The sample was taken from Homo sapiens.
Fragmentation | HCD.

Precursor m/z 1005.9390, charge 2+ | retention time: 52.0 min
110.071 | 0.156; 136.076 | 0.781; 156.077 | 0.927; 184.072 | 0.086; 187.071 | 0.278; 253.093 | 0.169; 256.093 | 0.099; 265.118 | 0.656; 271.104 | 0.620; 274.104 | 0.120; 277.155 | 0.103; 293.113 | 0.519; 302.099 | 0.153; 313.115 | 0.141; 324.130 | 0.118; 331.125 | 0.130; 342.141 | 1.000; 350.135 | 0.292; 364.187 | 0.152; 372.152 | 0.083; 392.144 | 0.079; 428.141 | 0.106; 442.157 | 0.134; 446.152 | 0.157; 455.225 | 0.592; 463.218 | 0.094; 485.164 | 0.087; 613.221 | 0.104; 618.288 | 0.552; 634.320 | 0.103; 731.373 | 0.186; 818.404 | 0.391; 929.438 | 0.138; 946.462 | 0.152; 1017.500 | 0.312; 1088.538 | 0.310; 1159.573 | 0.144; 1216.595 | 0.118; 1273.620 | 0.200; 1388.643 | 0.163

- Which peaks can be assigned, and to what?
  y1 +H: 156.077
y2 +N[Deamidated]: 271.104
y3 +A: 342.141
y4 +I: 455.225
y5 +Y: 618.288
y6 +L: 731.373
y7 +S: 818.404
y8 +Q: 946.462
y9 +A: 1017.500
y10 +A: 1088.538
y11 +A: 1159.573
y12 +G: 1216.595
y13 +G: 1273.620
y14 +D: 1388.643
b2 +YE: 293.113
b3 +G: 350.135
y2-H2O: 253.093
y3-H2O: 324.130
y8-NH3: 929.438
a2: 265.118
EG internal: 187.071
EGS-H2O internal: 256.093
EGS internal: 274.104
LY internal: 277.155
GED internal: 302.099
EGSG internal: 331.125
SLY internal: 364.187
YIAN[Deamidated] internal: 463.218
Imm-H: 110.071
Imm-Y: 136.076

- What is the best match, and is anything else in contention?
  YEGSGEDGGAAAQSLYIAN[Deamidated]H
Confidence: firm
Alternative assignments: none close

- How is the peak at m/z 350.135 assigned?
  For m/z 350.135, the assignment is b3: the first 3 residues (YEG), charge 1+.